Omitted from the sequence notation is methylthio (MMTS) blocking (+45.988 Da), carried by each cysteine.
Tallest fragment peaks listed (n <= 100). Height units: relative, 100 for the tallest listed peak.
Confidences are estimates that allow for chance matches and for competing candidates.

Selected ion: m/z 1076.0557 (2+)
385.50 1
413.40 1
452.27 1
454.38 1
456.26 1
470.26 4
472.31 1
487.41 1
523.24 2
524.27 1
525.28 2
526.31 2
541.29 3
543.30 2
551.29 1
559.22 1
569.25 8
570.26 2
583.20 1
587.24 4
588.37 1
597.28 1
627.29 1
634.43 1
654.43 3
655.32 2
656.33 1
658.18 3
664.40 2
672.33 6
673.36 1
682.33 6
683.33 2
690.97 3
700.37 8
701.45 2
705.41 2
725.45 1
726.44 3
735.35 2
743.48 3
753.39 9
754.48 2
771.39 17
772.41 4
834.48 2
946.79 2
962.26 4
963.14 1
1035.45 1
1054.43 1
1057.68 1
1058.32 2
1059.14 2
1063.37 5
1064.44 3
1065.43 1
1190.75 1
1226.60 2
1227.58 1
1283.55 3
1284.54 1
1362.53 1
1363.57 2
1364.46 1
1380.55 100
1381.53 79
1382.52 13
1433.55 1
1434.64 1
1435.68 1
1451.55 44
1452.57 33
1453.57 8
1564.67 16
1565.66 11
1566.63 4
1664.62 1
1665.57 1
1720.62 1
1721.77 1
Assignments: b6-18 (569.25), b6-18 iso1 (570.26), b6 (587.24), b6 iso1 (588.37), a7 (672.33), b7-18 (682.33), b7-18 iso1 (683.33), y12(2+) (690.97), b7 (700.37), b7 iso1 (701.45), y6 (705.41), y13(2+) (726.44), b8-18 (753.39), b8-18 iso1 (754.48), b8 (771.39), b8 iso1 (772.41), y8 (962.26), y8 iso1 (963.14), y9 (1063.37), y9 iso1 (1064.44), y10 (1226.60), y10 iso1 (1227.58), y11 (1283.55), y11 iso1 (1284.54), y12-17 (1363.57), y12-17 iso1 (1364.46), y12 (1380.55), y12 iso1 (1381.53), y13 (1451.55), y13 iso1 (1452.57), y14 (1564.67), y14 iso1 (1565.66)
Interpretation: EVSDGVIAPGYTQEAFNLLK
Probability correct: 99%
Modifications: none; Chemical formula: C97H151N23O32; Precursor mass error: +3.4 ppm; Explained intensity: 80%; Protein's organism: Bemisia tabaci; Measured neutral mass: 2150.097 Da

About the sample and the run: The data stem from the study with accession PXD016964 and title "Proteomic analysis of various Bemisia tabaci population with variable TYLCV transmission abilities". The material is from Bemisia tabaci. Sample conditions: material: whole adult insects; medium: cotton seedlings. Peptides were generated by digestion with trypsin. Instrument of acquisition: LTQ Orbitrap Velos. Fragment tolerance: 0.5 m/z.